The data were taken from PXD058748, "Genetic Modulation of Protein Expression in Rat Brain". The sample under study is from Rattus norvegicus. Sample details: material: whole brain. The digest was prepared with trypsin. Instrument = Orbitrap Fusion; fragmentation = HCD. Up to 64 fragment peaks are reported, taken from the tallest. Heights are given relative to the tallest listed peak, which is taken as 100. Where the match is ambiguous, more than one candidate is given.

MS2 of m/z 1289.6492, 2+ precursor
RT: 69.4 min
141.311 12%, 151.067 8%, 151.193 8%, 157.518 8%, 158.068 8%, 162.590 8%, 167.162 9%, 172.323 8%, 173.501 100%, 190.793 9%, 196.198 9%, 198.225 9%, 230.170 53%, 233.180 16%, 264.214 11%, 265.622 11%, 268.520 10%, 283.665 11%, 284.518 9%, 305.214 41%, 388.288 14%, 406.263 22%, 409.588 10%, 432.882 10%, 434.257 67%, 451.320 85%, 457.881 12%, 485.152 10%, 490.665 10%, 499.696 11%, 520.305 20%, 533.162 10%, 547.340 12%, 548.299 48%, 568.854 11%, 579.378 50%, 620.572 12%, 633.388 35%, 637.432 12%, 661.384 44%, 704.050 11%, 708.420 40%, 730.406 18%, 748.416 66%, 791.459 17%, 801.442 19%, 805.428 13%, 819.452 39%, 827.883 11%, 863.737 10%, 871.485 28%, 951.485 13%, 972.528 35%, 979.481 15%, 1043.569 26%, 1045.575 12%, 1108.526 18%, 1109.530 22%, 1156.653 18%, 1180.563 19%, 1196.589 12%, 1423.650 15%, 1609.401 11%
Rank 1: [+304.2071]-ENLSAC[+57.0215]EAQDLATYEQK[+304.2071]
Conf.: 99%
Runners-up: none in contention
Modified residues: a TMTpro tag on the N-terminus, carbamidomethylation on C6 and a TMTpro tag on K17; Chemical formula: C97[13C]14H178N24[15N]4O39S; Calculated mass: 2577.2878 Da; Precursor error: -1.5 ppm; Matched intensity: 58%; Bonds covered: 14 of 16; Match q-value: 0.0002; Neutral mass: 2577.284 Da
Explained peaks:
305.214	whole tag
406.263	a(1)
434.257	b(1)
451.320	y(1)
520.305	a(2)
548.299	b(2)
579.378	y(2)
633.388	a(3)
661.384	b(3)
708.420	y(3)
730.406	b(4)-18
748.416	b(4)
791.459	a(5)
801.442	b(5)-18
819.452	b(5)
871.485	y(4)
951.485	a(6)
972.528	y(5)
979.481	b(6)
1043.569	y(6)
1108.526	b(7)
1109.530	b(7) M+1
1156.653	y(7)